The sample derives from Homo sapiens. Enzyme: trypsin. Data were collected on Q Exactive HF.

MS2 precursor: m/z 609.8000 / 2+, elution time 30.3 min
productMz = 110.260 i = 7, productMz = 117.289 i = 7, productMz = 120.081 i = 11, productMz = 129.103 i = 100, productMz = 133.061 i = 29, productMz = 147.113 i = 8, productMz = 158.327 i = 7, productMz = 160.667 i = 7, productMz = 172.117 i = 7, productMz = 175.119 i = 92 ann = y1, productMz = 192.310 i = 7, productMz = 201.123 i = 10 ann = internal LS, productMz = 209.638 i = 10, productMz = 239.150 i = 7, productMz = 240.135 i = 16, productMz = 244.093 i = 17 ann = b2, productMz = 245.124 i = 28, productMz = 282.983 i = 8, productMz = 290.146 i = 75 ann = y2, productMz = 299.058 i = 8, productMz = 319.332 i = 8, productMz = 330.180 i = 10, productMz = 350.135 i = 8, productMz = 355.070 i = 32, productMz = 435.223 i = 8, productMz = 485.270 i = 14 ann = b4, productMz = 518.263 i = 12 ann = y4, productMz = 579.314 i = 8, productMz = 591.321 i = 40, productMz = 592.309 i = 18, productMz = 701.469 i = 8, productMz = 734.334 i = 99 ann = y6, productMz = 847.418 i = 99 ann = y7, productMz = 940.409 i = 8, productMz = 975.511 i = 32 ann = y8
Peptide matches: {"DQKLSELDDR": "firm"}
Calculated monoisotopic mass: 1217.5888 Da | Mass error: -2.7 ppm | Cleavages seen: 6 of 9 | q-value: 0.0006 | Residues the ladder does not order: D1-Q2, S5-E6, L7-D8